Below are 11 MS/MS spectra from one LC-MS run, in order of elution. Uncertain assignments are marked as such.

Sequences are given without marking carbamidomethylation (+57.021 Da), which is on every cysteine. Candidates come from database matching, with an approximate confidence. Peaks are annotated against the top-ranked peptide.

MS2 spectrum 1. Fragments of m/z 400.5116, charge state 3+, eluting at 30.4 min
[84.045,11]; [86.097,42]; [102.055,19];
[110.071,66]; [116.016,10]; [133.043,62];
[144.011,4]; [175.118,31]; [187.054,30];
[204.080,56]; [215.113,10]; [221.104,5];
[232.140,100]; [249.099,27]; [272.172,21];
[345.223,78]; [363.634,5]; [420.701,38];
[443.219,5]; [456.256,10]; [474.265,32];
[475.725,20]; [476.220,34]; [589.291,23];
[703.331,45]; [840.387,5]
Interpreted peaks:
175.118	y(1) +R
232.140	y(2) +G
345.223	y(3) +L
474.265	y(4) +E
589.291	y(5) +D
703.331	y(6) +N
840.387	y(7) +H
420.701	y(7)^2
249.099	b(4)^2
363.634	b(6)^2 +ND
215.113	y(2)-NH3
456.256	y(4)-H2O
475.725	y(8)-H2O^2
476.220	y(8)-NH3^2
133.043	a(1)
204.080	a(2)
84.045	imm. E-H2O
86.097	imm. L/I
102.055	imm. E
110.071	imm. H
Putative IDs:
1. CAQHNDELGR	99%
Formula: C46H74N18O18S
Intensity explained: 90%
Bond coverage: 7 of 9
Observed mass: 1198.513 Da
Residues the ladder does not order: C1-Q3

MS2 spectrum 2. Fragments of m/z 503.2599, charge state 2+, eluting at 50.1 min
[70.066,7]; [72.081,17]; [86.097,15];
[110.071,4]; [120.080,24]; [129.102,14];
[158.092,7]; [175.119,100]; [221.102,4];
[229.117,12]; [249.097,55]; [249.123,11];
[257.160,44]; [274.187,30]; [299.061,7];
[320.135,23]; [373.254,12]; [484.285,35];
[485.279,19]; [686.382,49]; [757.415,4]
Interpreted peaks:
175.119	y(1) +R
686.382	y(6)
757.415	y(7) +A
249.097	b(2) +[Gln->pyro-Glu]-QH
320.135	b(3) +A
158.092	y(1)-NH3
221.102	a(2)
70.066	imm. P
86.097	imm. L/I
110.071	imm. H
Putative IDs:
1. [Gln->pyro-Glu]-QHAPITAER	90%
Formula: C43H68N14O14
Intensity explained: 54%
Bond coverage: 3 of 8
Observed mass: 1004.505 Da
Residues the ladder does not order: Q1-H2, P4-E8

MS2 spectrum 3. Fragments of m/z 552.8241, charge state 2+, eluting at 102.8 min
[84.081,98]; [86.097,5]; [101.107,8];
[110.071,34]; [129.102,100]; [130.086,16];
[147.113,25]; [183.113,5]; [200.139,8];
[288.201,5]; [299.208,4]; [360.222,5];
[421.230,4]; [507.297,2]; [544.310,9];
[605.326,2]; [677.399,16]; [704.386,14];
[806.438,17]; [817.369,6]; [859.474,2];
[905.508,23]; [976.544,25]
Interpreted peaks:
147.113	y(1) +K
360.222	y(3) +NV
507.297	y(4) +F
677.399	y(6) +GL
806.438	y(7) +E
905.508	y(8) +V
976.544	y(9) +A
200.139	b(2) +KA
299.208	b(3) +V
859.474	b(8)
129.102	y(1)-H2O
130.086	y(1)-NH3
183.113	b(2)-NH3
421.230	b(8)-H2O^2
101.107	a(1)
544.310	parent-NH3^2
84.081	imm. K-NH3
86.097	imm. L/I
Putative IDs:
1. KAVEGLFNVK	99%
Formula: C51H85N13O14
Intensity explained: 86%
Bond coverage: 8 of 9
Observed mass: 1103.634 Da
Residues the ladder does not order: G5-L6

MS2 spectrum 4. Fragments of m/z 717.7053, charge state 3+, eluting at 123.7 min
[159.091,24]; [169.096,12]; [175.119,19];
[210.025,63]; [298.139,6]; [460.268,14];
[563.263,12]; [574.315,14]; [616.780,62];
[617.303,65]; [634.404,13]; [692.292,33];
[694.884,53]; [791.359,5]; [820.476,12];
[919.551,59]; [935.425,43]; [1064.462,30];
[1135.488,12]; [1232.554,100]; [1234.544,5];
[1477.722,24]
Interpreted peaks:
175.119	y(1) +R
563.263	y(4) +CEV
692.292	y(5) +E
791.359	y(6) +V
935.425	y(8) +GS
1064.462	y(9) +E
1135.488	y(10) +A
1232.554	y(11) +P
616.780	y(11)^2
634.404	b(6)
820.476	b(7) +W
919.551	b(8) +V
169.096	int. PA
298.139	int. PAE
159.091	imm. W
Putative IDs:
1. VKGVIHWVPAEGSVECEVR	98%
Formula: C95H151N27O28S
Intensity explained: 65%
Bond coverage: 10 of 18
Observed mass: 2150.094 Da
Residues the ladder does not order: V1-H6, G12-S13, C16-V18

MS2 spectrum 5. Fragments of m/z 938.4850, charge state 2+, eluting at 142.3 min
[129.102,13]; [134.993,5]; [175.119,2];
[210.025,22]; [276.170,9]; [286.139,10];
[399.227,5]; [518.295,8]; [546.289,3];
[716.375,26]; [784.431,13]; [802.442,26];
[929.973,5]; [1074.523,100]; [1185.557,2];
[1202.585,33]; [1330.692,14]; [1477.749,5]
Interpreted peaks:
175.119	y(1) +R
518.295	y(4) +TLE
1074.523	y(9)
1202.585	y(10) +Q
1330.692	y(11) +K
1477.749	y(12) +F
286.139	b(3) +VGE
399.227	b(4) +L
546.289	b(5) +F
802.442	b(7) +KQ
1185.557	y(10)-NH3
784.431	b(7)-H2O
129.102	a(2)
929.973	parent-NH3^2
276.170	int. FK
Putative IDs:
1. VGELFKQPEMAQTLER	90%
Formula: C82H134N22O26S
Intensity explained: 82%
Bond coverage: 7 of 15
Observed mass: 1874.955 Da
Residues the ladder does not order: V1-E3, P8-Q12, T13-E15

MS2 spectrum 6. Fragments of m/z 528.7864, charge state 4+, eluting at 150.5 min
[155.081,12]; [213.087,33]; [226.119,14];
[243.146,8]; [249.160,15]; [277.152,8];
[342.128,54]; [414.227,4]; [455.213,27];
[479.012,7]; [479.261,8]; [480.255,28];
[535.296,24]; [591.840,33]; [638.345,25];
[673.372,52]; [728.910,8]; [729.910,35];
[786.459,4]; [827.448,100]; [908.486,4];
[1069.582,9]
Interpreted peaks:
480.255	y(4)
827.448	y(7) +PHI
414.227	y(7)^2
1069.582	y(9) +NK
535.296	y(9)^2
591.840	y(10)^2 +I
673.372	y(11)^2 +Y
729.910	y(12)^2 +L
786.459	y(13)^2 +I
908.486	y(15)^2 +DE
638.345	y(16)^3 +P
479.012	y(16)^4
213.087	int. PD
226.119	int. GAP
243.146	int. NK
249.160	int. LY-CO
277.152	int. LY
342.128	int. PDE
455.213	int. PDEI
479.261	y(16)^4 iso1
Putative IDs:
1. AGAPDEILYINKPHIGTFR	99%
Formula: C97H150N26O27
Intensity explained: 96%
Bond coverage: 9 of 18
Observed mass: 2111.116 Da
Residues the ladder does not order: A1-A3, D5-E6, N11-K12, P13-I15, G16-R19

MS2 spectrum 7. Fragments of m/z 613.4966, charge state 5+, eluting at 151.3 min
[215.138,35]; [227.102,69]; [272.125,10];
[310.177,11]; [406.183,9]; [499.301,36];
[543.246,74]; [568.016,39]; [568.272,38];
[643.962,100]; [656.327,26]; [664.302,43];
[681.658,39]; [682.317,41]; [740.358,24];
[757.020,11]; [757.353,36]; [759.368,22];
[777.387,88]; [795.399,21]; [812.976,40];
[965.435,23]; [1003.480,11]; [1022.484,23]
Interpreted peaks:
406.183	y(3) +ACR
543.246	y(4) +H
272.125	y(4)^2
656.327	y(5) +L
740.358	y(13)^2
965.435	y(17)^2
643.962	y(17)^3
681.658	y(18)^3 +I
757.020	y(20)^3 +PE
682.317	b(6)
795.399	b(7) +L
664.302	b(6)-H2O
777.387	b(7)-H2O
1003.480	b(9)-H2O
215.138	a(2)
227.102	int. PE
Putative IDs:
1. ELTNHSLPEIGDMFGGRDHTTVLHACR	90%
Formula: C129H203N41O42S2
Intensity explained: 72%
Bond coverage: 8 of 26
Observed mass: 3062.447 Da
Residues the ladder does not order: E1-S6, P8-E9, G11-F14, G15-V22, A25-R27

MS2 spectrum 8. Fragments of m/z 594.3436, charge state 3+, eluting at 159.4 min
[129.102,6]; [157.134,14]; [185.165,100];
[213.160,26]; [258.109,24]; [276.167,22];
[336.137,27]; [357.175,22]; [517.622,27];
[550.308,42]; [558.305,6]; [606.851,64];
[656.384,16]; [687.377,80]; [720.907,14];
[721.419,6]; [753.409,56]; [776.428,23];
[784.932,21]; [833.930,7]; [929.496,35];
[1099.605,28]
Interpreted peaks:
276.167	y(2) +TR
687.377	y(6)
929.496	y(8) +EL
1099.605	y(10) +GI
550.308	y(10)^2
606.851	y(11)^2 +L
656.384	y(12)^2 +V
720.907	y(13)^2 +E
784.932	y(14)^2 +Q
213.160	b(2) +LV
776.428	y(14)-NH3^2
721.419	b(7)-H2O
185.165	a(2)
258.109	int. QE
357.175	int. VQE
Putative IDs:
1. LVQEVLGIELPKGETR	75%
2. LVQEVLGLELPKGETR	25%
Leucine and isoleucine cannot be told apart here.
Observed mass: 1780.009 Da

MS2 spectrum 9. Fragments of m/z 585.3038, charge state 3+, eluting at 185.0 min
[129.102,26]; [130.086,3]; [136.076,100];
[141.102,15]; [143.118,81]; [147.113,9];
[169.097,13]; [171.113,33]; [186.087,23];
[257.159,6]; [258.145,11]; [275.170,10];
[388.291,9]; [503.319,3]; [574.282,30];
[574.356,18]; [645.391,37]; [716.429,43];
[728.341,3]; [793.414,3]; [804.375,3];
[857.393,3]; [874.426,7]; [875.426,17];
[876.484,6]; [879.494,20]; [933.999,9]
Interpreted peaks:
147.113	y(1) +K
388.291	y(3) +KL
503.319	y(4) +D
574.356	y(5) +A
645.391	y(6) +A
716.429	y(7) +A
879.494	y(8) +Y
793.414	y(14)^2
169.097	b(2) +AP
728.341	b(7)
129.102	y(1)-H2O
130.086	y(1)-NH3
141.102	a(2)
136.076	imm. Y
Putative IDs:
1. APTTLDEFYAAADKLK	99%
Formula: C80H124N18O26
Intensity explained: 56%
Bond coverage: 9 of 15
Observed mass: 1752.890 Da
Residues the ladder does not order: A1-P2, T3-E7, K14-L15

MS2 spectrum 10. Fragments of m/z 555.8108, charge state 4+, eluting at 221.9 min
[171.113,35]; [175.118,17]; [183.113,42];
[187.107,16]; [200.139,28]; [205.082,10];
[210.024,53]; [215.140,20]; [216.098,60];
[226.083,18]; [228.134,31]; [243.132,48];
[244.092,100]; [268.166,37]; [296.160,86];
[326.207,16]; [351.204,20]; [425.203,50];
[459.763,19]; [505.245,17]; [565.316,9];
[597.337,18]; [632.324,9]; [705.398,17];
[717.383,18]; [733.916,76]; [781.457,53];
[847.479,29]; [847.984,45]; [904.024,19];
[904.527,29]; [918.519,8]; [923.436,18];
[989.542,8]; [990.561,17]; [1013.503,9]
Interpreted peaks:
351.204	y(3) +GFK
597.337	y(5) +FV
781.457	y(7) +AL
918.519	y(8) +H
459.763	y(8)^2
989.542	y(9) +A
705.398	y(13)^2
733.916	y(14)^2 +G
847.479	y(16)^2 +NI
565.316	y(16)^3
904.024	y(17)^2 +L
171.113	b(2) +GI
847.984	y(16)^2 iso1
904.527	y(17)^2 iso1
Putative IDs:
1. GINELNIGHALVAHALFVGFK	99%
Formula: C104H162N28O26
Intensity explained: 35%
Bond coverage: 10 of 20
Observed mass: 2219.214 Da
Residues the ladder does not order: G1-I2, N3-E4, N6-I7, H9-V12, A15-L16, F17-V18, G19-K21

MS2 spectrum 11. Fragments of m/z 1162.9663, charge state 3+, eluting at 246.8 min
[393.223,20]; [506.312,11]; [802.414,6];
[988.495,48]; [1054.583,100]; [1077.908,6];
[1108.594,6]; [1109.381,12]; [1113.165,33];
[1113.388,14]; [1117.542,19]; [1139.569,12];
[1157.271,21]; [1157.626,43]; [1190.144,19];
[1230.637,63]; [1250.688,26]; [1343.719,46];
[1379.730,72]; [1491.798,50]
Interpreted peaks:
988.495	y(9)
1117.542	y(10) +E
1230.637	y(11) +L
1343.719	y(12) +I
1054.583	y(19)^2
1190.144	y(22)^2 +AAE
1077.908	y(29)^3
393.223	b(4)
506.312	b(5) +L
1108.594	b(10)
1250.688	b(12) +AA
1379.730	b(13) +E
Putative IDs:
1. LAAHLDVQFIAAEPGKLQQIILEGEDVSNVIR	90%
Formula: C156H256N42O48
Intensity explained: 70%
Bond coverage: 10 of 31
Observed mass: 3485.877 Da
Residues the ladder does not order: L1-A3, D6-I10, P14-I20, G24-R32

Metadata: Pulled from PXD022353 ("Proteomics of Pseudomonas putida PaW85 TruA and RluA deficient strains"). This one is from Pseudomonas putida KT2440. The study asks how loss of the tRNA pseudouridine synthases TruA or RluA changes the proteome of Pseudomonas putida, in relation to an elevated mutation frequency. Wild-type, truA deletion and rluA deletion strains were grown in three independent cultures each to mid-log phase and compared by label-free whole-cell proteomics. The sample: strain: PaW85 (KT2440 isogenic); material: whole cells; genotype: truA deletion; medium: M9 glucose + casamino acids; time: mid-log phase. The proteins were cleaved with trypsin. These spectra were measured on LTQ Orbitrap XL.